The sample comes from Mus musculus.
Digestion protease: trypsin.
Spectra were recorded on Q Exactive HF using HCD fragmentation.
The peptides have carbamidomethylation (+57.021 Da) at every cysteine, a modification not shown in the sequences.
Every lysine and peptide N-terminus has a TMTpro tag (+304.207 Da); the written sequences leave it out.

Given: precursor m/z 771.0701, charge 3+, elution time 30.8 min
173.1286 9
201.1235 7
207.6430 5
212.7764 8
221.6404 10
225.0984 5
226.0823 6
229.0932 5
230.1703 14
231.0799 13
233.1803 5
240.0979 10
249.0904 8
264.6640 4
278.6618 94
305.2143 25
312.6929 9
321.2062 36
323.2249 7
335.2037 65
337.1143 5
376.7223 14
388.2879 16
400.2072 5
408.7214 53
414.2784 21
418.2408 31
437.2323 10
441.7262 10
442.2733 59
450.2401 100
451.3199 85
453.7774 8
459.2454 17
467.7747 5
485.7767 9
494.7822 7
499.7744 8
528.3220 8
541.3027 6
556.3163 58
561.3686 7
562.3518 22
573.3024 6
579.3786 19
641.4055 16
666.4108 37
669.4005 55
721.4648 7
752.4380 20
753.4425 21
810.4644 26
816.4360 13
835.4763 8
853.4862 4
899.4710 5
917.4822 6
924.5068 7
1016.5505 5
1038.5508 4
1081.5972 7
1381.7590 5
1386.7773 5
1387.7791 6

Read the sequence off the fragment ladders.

Neutral mass 2310.188 Da (precursor m/z 771.0701, 3+).

y series (read from the C-terminus; start 19.018, water plus a proton):
y1 451.3199: +432.3021 = K(+304.21)
y2 579.3786: +128.0587 = Q
y3 666.4108: +87.0322 = S
y4 753.4425: +87.0317 = S
y5 810.4644: +57.0219 = G
y6 924.5068: +114.0424 = N
y7 1038.5508: +114.0440 = N
Delta (MH+ - last y): 1272.64 = an unread stretch

b series, read from the N-terminus, beginning at a proton (1.007):
b1 442.2733: +441.2660 = H with the terminal +304.21
b2 556.3163: +114.0430 = N
b3 669.4005: +113.0842 = L/I
b4 816.4360: +147.0355 = M(+15.99)
b5 917.4822: +101.0462 = T
b6 1016.5505: +99.0683 = V

Across the two ladders, b 1016.5505 to the complement of y 1038.5508: 257.10 = a gap that may be A + W, or C(+57.02) + P, or E + Q (this step gives no order)

What the steps support is HNLM(+15.99)TV[257.10 Da]NNGSSQK; they leave the rest open. L is written for L/I.

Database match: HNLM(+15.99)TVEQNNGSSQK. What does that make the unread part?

257.10 Da is EQ, whose residues add up to 257.101.
Its calculated mass is 2310.188 Da, and the precursor gives 2310.188.

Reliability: 0.99
Ion assignments: internal TV-CO (173.1286) | internal TV (201.1235) | b(1)²⁺ (221.6404) | internal NN (229.0932) | internal M(+15.99)T-H2O (231.0799) | internal M(+15.99)T (249.0904) | b(2)²⁺ (278.6618) | whole tag (305.2143) | b(3)²⁺ (335.2037) | b(4)-NH3²⁺ (400.2072) | b(4)²⁺ (408.7214) | a(1) (414.2784) | b(1) (442.2733) | b(5)-H2O²⁺ (450.2401) | y(1) (451.3199) | b(5)²⁺ (459.2454) | b(6)-H2O²⁺ (499.7744) | a(2) (528.3220) | b(2) (556.3163) | y(2)-H2O (561.3686) | y(2)-NH3 (562.3518) | b(7)²⁺ (573.3024) | y(2) (579.3786) | a(3) (641.4055) | y(3) (666.4108) | b(3) (669.4005) | b(4)-CH4SO (752.4380) | y(4) (753.4425) | y(5) (810.4644) | b(4) (816.4360) | b(5)-CH4SO (853.4862) | b(5)-H2O (899.4710) | b(5) (917.4822) | y(6) (924.5068) | b(6) (1016.5505) | y(7) (1038.5508) | b(7)-CH4SO (1081.5972)